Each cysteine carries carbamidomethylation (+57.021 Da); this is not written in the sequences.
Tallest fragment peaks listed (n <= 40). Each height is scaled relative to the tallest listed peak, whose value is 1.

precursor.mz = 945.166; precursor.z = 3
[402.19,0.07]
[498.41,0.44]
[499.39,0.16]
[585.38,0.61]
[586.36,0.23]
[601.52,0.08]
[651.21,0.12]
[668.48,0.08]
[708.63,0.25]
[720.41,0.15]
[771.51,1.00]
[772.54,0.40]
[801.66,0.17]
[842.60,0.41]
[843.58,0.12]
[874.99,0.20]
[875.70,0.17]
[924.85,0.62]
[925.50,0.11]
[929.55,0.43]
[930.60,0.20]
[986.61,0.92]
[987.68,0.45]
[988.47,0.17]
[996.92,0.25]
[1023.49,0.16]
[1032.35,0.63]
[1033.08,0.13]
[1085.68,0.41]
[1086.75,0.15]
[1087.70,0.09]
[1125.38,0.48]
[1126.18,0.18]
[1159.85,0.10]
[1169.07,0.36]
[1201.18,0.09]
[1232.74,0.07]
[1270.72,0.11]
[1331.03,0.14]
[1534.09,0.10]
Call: IDRPTHPLAEAVDWFVGSAWSPLIR (0.99)
Intensity explained: 85%
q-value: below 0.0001
From protein: Amine oxidase domain-containing protein (L860_12805, A0A9X5LRW5)
Residues: 364-388
Precursor neutral mass: 2832.476 Da
Fragment annotation:
y4	498.41
y5	585.38
y6	771.51
y7	842.60
y8	929.55
y9	986.61
y10	1085.68
y11	1232.74
b6	720.41
b11^2+	601.52
b12^2+	651.21
b13^2+	708.63
b14^2+	801.66
b15^2+	874.99
b16^2+	924.85
b18^2+	996.92
b19^2+	1032.35
b20^2+	1125.38
b21^2+	1169.07
b21-18^2+	1159.85
b19-18^2+ or b19-17^2+	1023.49
y4 iso1	499.39
y5 iso1	586.36
y6 iso1	772.54
y7 iso1	843.58
y9 iso1	987.68
y10 iso1	1086.75

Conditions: Sample origin: Cutibacterium granulosum DSM 20700. The proteins were cleaved with trypsin. Spectra from Orbitrap Fusion Lumos, fragmentation method CID. MS2 resolution: low (0.5 m/z tolerance).